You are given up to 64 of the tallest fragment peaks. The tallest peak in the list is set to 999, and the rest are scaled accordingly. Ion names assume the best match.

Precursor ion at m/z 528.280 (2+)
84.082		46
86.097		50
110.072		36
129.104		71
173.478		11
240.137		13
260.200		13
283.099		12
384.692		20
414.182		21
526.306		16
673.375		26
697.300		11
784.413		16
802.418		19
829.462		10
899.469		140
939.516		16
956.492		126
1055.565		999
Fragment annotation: [(1055.565, "precursor+"), (899.469, "y7+"), (956.492, "y8+"), (129.104, "a2+"), (86.097, "imm(L/I)"), (84.082, "imm(K-NH3)"), (110.072, "imm(H)"), (673.375, "y5+"), (414.182, "internal EFH"), (802.418, "y6+"), (526.306, "y4+"), (784.413, "y6-H2O+"), (260.200, "y2+")]
Plausible peptides:
* VGPEFHEKL	almost certain, 99%
Mods: none; Elemental formula: C49H74N12O14; Monoisotopic mass: 1054.5447 Da; Matched intensity: 94%; Cleavages seen: 6 of 8; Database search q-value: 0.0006; Protein: Plectin (PLEC, Q15149); Measured neutral mass: 1054.545 Da; Order not fixed by the main ion series: H6-E7, K8-L9

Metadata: Sample origin: Homo sapiens. Experimental condition: run type: fraction series; strain: SK-N-MC expressing HLA-A*02:01; material: cells; health: Ewing sarcoma; treatment: untreated; extract: HLA class I peptides (bb7.2 immunoprecipitation); fraction: 2. These are peptides measured without any protease digest. Spectra were acquired on Orbitrap Fusion.